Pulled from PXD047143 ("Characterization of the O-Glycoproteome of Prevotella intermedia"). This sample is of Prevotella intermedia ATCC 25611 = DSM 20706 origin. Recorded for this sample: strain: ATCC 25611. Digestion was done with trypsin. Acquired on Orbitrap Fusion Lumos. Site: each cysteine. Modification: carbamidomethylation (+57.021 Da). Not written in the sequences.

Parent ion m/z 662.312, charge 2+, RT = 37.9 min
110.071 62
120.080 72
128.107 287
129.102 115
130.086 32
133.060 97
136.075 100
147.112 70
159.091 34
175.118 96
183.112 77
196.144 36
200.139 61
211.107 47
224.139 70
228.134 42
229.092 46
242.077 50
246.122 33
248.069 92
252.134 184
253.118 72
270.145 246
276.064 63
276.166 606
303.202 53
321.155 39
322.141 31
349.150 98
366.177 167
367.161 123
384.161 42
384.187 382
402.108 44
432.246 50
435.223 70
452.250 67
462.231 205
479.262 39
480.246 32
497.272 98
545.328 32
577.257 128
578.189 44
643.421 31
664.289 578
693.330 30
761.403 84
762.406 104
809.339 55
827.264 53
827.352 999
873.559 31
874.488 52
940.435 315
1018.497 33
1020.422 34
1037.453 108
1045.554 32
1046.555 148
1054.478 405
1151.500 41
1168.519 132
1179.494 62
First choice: (+42.01)-LNNLYSDADTR
Estimated probability: 0.25
Measured neutral mass: 1322.609 Da
Peak annotations:
175.12,y(1)
276.17,y(2)
462.23,y(4)
577.26,y(5)
664.29,y(6)
827.35,y(7)
940.44,y(8)
1054.48,y(9)
1168.52,y(10)
270.15,b(2)
384.19,b(3)
497.27,b(4)
809.34,y(7)-H2O
1037.45,y(9)-NH3
1151.50,y(10)-NH3
252.13,b(2)-H2O
253.12,b(2)-NH3
366.18,b(3)-H2O
367.16,b(3)-NH3
479.26,b(4)-H2O
480.25,b(4)-NH3
128.11,a(1)
200.14,internal NL-CO
228.13,internal NL
229.09,internal NN
136.08,imm Y